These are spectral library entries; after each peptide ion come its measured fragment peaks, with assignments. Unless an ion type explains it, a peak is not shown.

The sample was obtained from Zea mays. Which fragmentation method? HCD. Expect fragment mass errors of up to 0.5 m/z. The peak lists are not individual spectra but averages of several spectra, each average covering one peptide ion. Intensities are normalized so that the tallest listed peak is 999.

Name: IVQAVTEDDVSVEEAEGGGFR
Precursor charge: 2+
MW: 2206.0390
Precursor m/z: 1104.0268
Peak m/z  Abund     assignment
1137.57   999       y11
412.27    795       b4
1696.82   742       y16
1697.88   597       y16 isotope
341.28    582       b3
1466.69   531       y14
493.41    530       y5 or b5-H2O
1138.57   436       y11 isotope
1236.64   434       y12
951.49    417       y9
693.53    389       y7
1467.65   344       y14 isotope
511.45    329       b5
952.47    323       y9 isotope
1050.49   322       y10
1351.70   320       y13
185.24    315       a2
1595.77   302       y15
1051.50   265       y10 isotope
1237.65   260       y12 isotope
1352.70   226       y13 isotope
822.50    214       y8
213.25    204       b2
1596.81   201       y15 isotope
622.43    195       y6
1795.86   173       y17
395.33    158       b4-NH3
413.29    155       b4 isotope
1796.87   152       y17 isotope
483.40    145       a5
ID confidence: near certain, 99%

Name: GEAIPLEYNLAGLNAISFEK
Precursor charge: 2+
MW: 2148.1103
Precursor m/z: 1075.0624
Peak m/z  Abund     assignment
258.17    999       b3
187.11    608       b2
1049.66   416       y10
978.63    403       y9
510.33    370       y4
1780.01   353       y16 isotope
1779.02   334       y16
890.28    253       y16++
1439.87   244       y13
1050.65   230       y10 isotope
979.61    206       y9 isotope
808.50    205       y7
1276.79   195       y12
1440.84   161       y13 isotope
343.22    160       a4
1162.73   145       y11
1277.77   134       y12 isotope
159.09    125       a2
1568.96   122       y14
623.42    104       y5
1569.89   104       y14 isotope
694.49    102       y6
1163.75   86        y11 isotope
511.36    85        y4 isotope
809.58    82        y7 isotope
921.62    81        y8
ID confidence: near certain, 99%

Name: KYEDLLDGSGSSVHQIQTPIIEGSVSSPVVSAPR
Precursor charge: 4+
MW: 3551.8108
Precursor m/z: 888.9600
Peak m/z  Abund     assignment
899.58    999       y9
1085.39   934       b20++
725.55    766       y7
980.30    636       b18++
971.28    466       b18-H2O++
812.55    435       y8
900.59    417       y9 isotope
1141.93   359       b21++
929.79    346       b17++
726.51    287       y7 isotope
1071.34   169       b31+++
654.03    169       b18+++
813.57    158       y8 isotope
809.16    147       b15++
1028.76   142       b19++
1271.74   141       y13
529.36    139       y5
998.67    136       y10
877.57    133       b7
430.38    130       y4
272.22    117       y2
ID confidence: near certain, 99%

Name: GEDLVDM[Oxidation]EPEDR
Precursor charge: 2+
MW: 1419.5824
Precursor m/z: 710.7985
Peak m/z  Abund     assignment
302.03    999       b3
907.25    906       y7
1006.32   459       y8
175.09    367       y1
908.24    321       y7 isotope
387.09    316       a4
792.26    252       y6
415.11    235       b4
645.26    212       y5
1007.27   210       y8 isotope
499.16    136       y4-NH3
486.21    113       a5
514.20    110       b5
1119.44   74        y9
401.16    73        y3-H2O
627.18    63        y5-H2O
1234.54   59        y10
1235.52   45        y10 isotope
ID confidence: near certain, 99%

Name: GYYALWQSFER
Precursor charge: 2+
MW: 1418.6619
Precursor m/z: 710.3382
Peak m/z  Abund     assignment
136.02    999       immonium Y
852.48    998       y6
965.55    511       y7
1036.64   446       y8
384.19    343       b3
666.45    335       y5
853.49    272       y6 isotope
193.14    255       a2
538.34    211       y4
175.20    205       y1
159.10    190       immonium W
966.57    189       y7 isotope
969.60    168       b8
455.28    154       b4
1037.61   148       y8 isotope
1199.65   135       y9
221.13    125       b2
649.37    85        y5-NH3
667.46    76        y5 isotope
970.58    74        b8 isotope
385.15    66        b3 isotope
451.31    64        y3
540.35    63        a5
427.26    63        a4
648.42    60        y5-H2O
158.13    60        y1-NH3
1200.66   57        y9 isotope
ID confidence: near certain, 99%